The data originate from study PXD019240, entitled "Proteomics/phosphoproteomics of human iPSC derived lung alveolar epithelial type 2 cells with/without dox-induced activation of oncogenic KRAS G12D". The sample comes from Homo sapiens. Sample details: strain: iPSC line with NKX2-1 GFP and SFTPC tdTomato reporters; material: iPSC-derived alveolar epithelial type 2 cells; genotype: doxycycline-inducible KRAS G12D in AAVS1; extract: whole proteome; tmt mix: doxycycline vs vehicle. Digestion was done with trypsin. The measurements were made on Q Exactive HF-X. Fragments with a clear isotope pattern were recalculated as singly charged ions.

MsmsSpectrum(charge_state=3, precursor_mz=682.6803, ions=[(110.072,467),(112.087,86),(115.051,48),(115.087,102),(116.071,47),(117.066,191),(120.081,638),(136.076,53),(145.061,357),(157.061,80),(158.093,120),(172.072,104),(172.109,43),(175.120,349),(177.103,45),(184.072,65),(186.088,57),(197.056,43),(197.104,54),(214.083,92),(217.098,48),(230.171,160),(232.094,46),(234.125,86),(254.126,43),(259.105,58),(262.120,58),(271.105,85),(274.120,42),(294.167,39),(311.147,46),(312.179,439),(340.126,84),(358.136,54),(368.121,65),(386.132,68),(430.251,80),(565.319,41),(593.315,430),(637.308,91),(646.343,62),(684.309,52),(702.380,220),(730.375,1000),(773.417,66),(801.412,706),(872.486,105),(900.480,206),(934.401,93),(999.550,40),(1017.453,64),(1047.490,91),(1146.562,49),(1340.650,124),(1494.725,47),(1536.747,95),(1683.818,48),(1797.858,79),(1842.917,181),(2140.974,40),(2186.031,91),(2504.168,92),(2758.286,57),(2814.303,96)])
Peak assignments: 175.120 [y1], 312.179 [y2], 684.309 [y6], 934.401 [y8], 1047.490 [y9], 1146.562 [y10], 430.251 [b2], 593.315 [b3], 730.375 [b4], 801.412 [b5], 900.480 [b6], 999.550 [b7], 158.093 [y1-NH3], 294.167 [y2-H2O], 565.319 [a3], 702.380 [a4], 773.417 [a5], 872.486 [a6], 110.072 [immonium H], 112.087 [immonium R-NH3], 136.076 [immonium Y], 230.171 [tag ion]
ID: [TMT6plex]-EAYHAVVLSYGAEDHR, high
Theoretical neutral mass: 2045.0169 Da
Mass error: +1.0 ppm
Protein's organism: Homo sapiens
Precursor neutral mass: 2045.019 Da
Stretches of unproven order: E1-A2, S9-Y10, G11-D14